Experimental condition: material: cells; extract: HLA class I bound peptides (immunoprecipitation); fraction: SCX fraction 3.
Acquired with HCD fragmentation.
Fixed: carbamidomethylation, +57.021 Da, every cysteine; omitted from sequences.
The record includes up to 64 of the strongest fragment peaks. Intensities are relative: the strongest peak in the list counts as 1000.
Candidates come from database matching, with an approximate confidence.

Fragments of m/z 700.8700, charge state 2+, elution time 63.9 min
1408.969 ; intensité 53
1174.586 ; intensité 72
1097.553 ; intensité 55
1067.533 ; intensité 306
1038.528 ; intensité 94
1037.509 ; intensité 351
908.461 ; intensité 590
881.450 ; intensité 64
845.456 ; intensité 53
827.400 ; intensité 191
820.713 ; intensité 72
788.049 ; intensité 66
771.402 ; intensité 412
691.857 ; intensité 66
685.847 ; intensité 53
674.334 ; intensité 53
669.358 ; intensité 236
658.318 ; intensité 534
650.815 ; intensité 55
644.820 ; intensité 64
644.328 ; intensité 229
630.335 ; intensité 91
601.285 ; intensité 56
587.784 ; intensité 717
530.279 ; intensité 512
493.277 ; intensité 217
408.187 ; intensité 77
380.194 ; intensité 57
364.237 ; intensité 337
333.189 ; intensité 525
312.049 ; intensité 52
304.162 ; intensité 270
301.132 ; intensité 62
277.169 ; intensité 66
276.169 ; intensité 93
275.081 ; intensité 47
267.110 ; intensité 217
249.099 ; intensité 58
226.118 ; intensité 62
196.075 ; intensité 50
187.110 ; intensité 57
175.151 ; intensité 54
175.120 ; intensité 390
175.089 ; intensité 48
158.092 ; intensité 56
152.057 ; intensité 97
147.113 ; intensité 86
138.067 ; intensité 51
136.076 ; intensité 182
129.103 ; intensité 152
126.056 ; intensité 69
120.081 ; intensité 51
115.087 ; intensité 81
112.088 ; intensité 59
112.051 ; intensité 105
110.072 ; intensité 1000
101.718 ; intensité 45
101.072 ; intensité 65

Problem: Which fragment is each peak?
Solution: 110.072 = imm(H) | 587.784 = y_10^2+ | 908.461 = y_8 | 658.318 = y_6 | 771.402 = y_7 | 175.120 = y_1 | 1037.509 = y_9 | 364.237 = b_3 | 304.162 = y_2 | 644.328 = y_11^2+ | 267.110 = internal HQ[Deamidated] | 493.277 = b_4 | 630.335 = b_5 | 691.857 = precursor-H2O^2+ | 226.118 = internal GAP | 112.088 = imm(R-NH3) | 380.194 = internal LHQ[Deamidated] | 158.092 = y_1-NH3

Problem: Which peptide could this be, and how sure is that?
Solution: ILHQ[Deamidated]HLGAPEER - near certain

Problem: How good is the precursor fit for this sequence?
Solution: The m/z calculates to 700.8677, so the error is +3.3 ppm.